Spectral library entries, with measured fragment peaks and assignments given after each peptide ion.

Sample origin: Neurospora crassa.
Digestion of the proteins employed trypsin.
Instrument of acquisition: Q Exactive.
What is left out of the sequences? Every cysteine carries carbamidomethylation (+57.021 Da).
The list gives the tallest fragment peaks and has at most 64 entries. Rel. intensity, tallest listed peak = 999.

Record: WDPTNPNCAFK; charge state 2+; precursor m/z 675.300
101.072	415	?
102.056	86	?
110.072	337	?
120.081	239	immonium F
129.066	119	?
129.103	288	y1-H2O
130.065	344	?
130.087	108	y1-NH3
136.076	145	?
147.113	192	y1
158.092	122	?
159.093	286	immonium W
159.113	999	?
169.134	177	?
170.060	140	?
171.113	267	?
175.120	280	?
181.098	109	?
186.088	161	?
187.108	438	?
197.129	84	?
199.108	150	?
200.103	93	?
202.087	118	?
212.104	102	?
214.098	83	?
215.139	80	?
226.119	80	?
240.099	124	?
257.125	83	?
267.108	102	?
275.125	128	?
285.087	315	?
286.140	88	?
295.140	131	int(PTN-H2O)
301.185	85	?
313.151	79	int(PTN)
316.152	148	?
372.135	120	int(PNC)
377.156	88	?
395.169	114	?
399.169	117	b3
434.194	125	?
443.170	105	int(PNCA)
475.712	83	?
489.711	330	?
525.248	158	y4
556.257	87	?
577.384	181	?
648.456	401	?
663.268	93	?
664.260	82	?
693.322	85	?
721.304	88	?
728.370	97	?
736.346	628	y6
792.310	154	?
826.914	95	?
850.375	333	y7
951.434	174	y8
978.403	149	?
979.419	97	?
988.505	101	?
1048.490	156	y9
Assignment confidence: very high